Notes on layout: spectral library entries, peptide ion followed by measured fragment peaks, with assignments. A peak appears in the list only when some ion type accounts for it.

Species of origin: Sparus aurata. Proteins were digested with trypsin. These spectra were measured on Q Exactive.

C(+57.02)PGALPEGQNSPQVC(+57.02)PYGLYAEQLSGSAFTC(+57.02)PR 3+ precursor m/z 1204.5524
272.171 = 4385 (y2+),
315.112 = 1532 (b3+),
386.148 = 2271 (b4+),
431.228 = 2297 (internal PYGL),
432.202 = 4453 (y3+),
471.237 = 1935 (a5+),
478.174 = 2175 (internal C(+57.02)PYG),
499.231 = 4917 (b5+),
533.247 = 3494 (y4+),
680.317 = 4578 (y5+),
751.352 = 3030 (y6+),
838.375 = 2123 (y7+),
895.408 = 8130 (y8+),
982.437 = 10000 (y9+),
1024.454 = 1575 (b10+),
1111.476 = 4944 (b11+),
1223.585 = 4155 (y11+),
1352.625 = 4146 (y12+),
1423.662 = 3501 (y13+),
1435.658 = 2561 (b14+),
1436.659 = 2598 (b14+ iso1),
1586.730 = 2922 (y14+),
1756.832 = 2520 (y16+)
P(correct): 0.99